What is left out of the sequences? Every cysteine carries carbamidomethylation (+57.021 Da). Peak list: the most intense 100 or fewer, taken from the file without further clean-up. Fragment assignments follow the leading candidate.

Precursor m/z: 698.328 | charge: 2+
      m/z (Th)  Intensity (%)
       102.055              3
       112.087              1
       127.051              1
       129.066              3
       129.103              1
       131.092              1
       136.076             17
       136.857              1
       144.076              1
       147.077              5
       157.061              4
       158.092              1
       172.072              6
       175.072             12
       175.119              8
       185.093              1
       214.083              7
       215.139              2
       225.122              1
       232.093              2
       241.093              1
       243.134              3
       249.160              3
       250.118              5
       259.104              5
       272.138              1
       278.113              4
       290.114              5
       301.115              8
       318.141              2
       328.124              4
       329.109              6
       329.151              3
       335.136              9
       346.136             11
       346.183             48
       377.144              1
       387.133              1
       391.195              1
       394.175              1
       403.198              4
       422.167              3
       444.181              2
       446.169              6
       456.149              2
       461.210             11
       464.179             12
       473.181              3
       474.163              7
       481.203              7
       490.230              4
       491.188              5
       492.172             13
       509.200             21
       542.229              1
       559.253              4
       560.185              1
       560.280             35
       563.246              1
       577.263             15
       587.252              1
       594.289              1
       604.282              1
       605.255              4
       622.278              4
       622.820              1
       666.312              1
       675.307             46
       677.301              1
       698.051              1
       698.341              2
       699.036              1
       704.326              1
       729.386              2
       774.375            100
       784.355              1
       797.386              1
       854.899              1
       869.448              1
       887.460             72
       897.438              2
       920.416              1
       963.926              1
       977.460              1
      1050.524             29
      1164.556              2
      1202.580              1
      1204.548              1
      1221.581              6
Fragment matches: y1 +R = 175.119, y3 +GN = 346.183, y4 +D = 461.210, y5 +V = 560.280, y6 +D = 675.307, y7 +V = 774.375, y8 +I = 887.460, y9 +Y = 1050.524, y10 +N = 1164.556, y11 +G = 1221.581, b2 +SS = 175.072, b3 +G = 232.093, b4 +N = 346.136, b5 +Y = 509.200, y1-NH3 = 158.092, y2-NH3 = 272.138, y4-NH3 = 444.181, y8-H2O = 869.448, b2-H2O = 157.061, b3-H2O = 214.083, b4-H2O = 328.124, b4-NH3 = 329.109, b5-H2O = 491.188, b5-NH3 = 492.172, b6-NH3 = 605.255, b7-NH3 = 704.326, a2 = 147.077, a4 = 318.141, a5 = 481.203, internal-GN-CO = 144.076, internal-GN = 172.072, internal-SGN-H2O = 241.093, internal-NY-CO = 250.118, internal-SGN = 259.104, internal-NY = 278.113, internal-GNY = 335.136, internal-NYI = 391.195, internal-SGNY = 422.167, immonium R-NH3 = 112.087, immonium Y = 136.076
Putative IDs:
  SSGNYIVDVDGNR, confident
Modifications: none; Chemical formula: C57H90N18O23; Monoisotopic mass: 1394.6426 Da; Share of listed intensity explained: 81%; Cleavages seen: 10 of 12; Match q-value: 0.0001; Source protein: 4-aminobutyrate aminotransferase (BJF96_g9582, A0A2J8CPC2); Species: Verticillium dahliae; Observed mass: 1394.641 Da; Order not fixed by the main ion series: G11-N12

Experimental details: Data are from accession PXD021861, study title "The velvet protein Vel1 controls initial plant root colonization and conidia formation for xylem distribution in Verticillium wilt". Source species: Verticillium dahliae JR2. Experimental condition: strain: JR2; material: mycelium; medium: potato dextrose medium; time: 72 h growth; extract: GFP-Trap affinity pull-down. Digestion enzyme: trypsin. Spectra from Q Exactive HF. Fragment peaks have been charge-reduced to 1+ wherever their charge could be determined.